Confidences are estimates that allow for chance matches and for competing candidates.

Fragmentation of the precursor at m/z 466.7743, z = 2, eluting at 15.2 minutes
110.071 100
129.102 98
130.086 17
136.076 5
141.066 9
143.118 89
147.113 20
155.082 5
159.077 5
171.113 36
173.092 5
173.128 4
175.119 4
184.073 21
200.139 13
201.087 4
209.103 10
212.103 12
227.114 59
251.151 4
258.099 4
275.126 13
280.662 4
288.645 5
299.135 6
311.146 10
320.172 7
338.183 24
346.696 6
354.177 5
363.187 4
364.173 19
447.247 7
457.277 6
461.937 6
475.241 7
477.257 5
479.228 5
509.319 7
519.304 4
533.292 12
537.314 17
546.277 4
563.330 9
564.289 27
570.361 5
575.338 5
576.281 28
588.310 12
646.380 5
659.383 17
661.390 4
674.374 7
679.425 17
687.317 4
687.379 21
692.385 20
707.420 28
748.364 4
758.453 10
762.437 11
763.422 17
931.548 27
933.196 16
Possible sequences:
* AVTKGLSEK 0.99
Mods: none; Elemental formula: C40H73N11O14; Calculated monoisotopic mass: 931.5338 Da; Error: +0.2 ppm; Share of listed intensity explained: 30%; Cleavages seen: 6 of 8; Protein's organism: Homo sapiens; Observed mass: 931.534 Da; Order taken from the database: A1-V2, S7-E8
Ion assignments:
110.071 100 unassigned
129.102 98 y1-H2O
130.086 17 y1-NH3
136.076 5 unassigned
141.066 9 unassigned
143.118 89 a2
147.113 20 y1
155.082 5 unassigned
159.077 5 unassigned
171.113 36 b2
173.092 5 unassigned
173.128 4 unassigned
175.119 4 unassigned
184.073 21 unassigned
200.139 13 unassigned
201.087 4 unassigned
209.103 10 unassigned
212.103 12 unassigned
227.114 59 unassigned
251.151 4 unassigned
258.099 4 unassigned
275.126 13 unassigned
280.662 4 unassigned
288.645 5 unassigned
299.135 6 unassigned
311.146 10 unassigned
320.172 7 unassigned
338.183 24 unassigned
346.696 6 unassigned
354.177 5 unassigned
363.187 4 y3
364.173 19 unassigned
447.247 7 unassigned
457.277 6 b5
461.937 6 unassigned
475.241 7 unassigned
477.257 5 unassigned
479.228 5 unassigned
509.319 7 unassigned
519.304 4 unassigned
533.292 12 y5
537.314 17 unassigned
546.277 4 unassigned
563.330 9 unassigned
564.289 27 unassigned
570.361 5 b6
575.338 5 unassigned
576.281 28 unassigned
588.310 12 unassigned
646.380 5 unassigned
659.383 17 unassigned
661.390 4 y6
674.374 7 unassigned
679.425 17 unassigned
687.317 4 unassigned
687.379 21 unassigned
692.385 20 unassigned
707.420 28 unassigned
748.364 4 unassigned
758.453 10 unassigned
762.437 11 y7
763.422 17 unassigned
931.548 27 unassigned
933.196 16 unassigned
Likely also present: GLAKSIHHA, charge 2, m/z 467.27; its peaks: 227.114 is y2 | 364.173 is y3 | 477.257 is y4 | 564.289 is y5 | 692.385 is y6 | 707.420 is b7 | 763.422 is y7

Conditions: The material is from Homo sapiens. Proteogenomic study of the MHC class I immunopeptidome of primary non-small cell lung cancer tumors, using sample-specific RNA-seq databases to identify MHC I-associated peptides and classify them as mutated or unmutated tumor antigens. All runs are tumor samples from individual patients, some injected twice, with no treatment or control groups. Sample conditions: material: lung tumor tissue; clinical group: non-small cell lung carcinoma; extract: MHC class I immunoprecipitation (W6/32), eluted peptides. Proteolytic digestion was not part of the sample preparation. Instrument for these spectra: orbitrap.